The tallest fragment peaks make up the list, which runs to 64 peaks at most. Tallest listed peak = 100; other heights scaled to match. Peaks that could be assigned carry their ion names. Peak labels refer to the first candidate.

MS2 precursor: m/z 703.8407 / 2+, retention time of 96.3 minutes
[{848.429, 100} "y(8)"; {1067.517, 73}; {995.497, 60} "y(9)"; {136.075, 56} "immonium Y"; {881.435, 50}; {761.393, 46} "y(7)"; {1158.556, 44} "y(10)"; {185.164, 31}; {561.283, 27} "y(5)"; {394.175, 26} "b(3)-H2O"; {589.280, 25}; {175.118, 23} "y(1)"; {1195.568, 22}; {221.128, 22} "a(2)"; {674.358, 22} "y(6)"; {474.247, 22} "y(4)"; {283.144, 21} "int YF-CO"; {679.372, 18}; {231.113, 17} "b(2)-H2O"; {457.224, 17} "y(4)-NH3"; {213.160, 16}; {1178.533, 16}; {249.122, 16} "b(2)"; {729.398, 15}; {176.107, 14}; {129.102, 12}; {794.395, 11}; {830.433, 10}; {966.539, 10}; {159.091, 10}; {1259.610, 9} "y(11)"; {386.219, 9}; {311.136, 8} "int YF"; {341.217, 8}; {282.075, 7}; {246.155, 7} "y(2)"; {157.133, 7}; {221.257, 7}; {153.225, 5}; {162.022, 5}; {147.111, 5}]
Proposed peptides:
1. FTYFSSLSPMAR (firm)
Molecular formula: C65H95N15O18S
Calculated mass: 1405.6700 Da
Backbone bonds with an ion: 10 of 11
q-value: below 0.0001
Source protein: Uncharacterized protein C1orf198 (C1orf198, Q9H425)
Precursor neutral mass: 1405.667 Da
Order not shown by the fragments: P9-M10
Probable co-eluting peptide: VLQWSDYEIVR, 2+, precursor 704.37. Ions: 213.16 [b(2)], 341.22 [b(3)], 679.37 [y(5)], 881.44 [y(7)], 1067.52 [y(8)], 1195.57 [y(9)]

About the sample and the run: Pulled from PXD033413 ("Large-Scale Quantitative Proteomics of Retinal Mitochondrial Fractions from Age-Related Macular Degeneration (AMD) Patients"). The sample comes from Homo sapiens. Experimental condition: material: retinal pigment epithelium, organelle-enriched fraction; clinical group: no AMD (Minnesota Grading System stage 1). Protease: trypsin. Mass spectrometer: Orbitrap Fusion Lumos.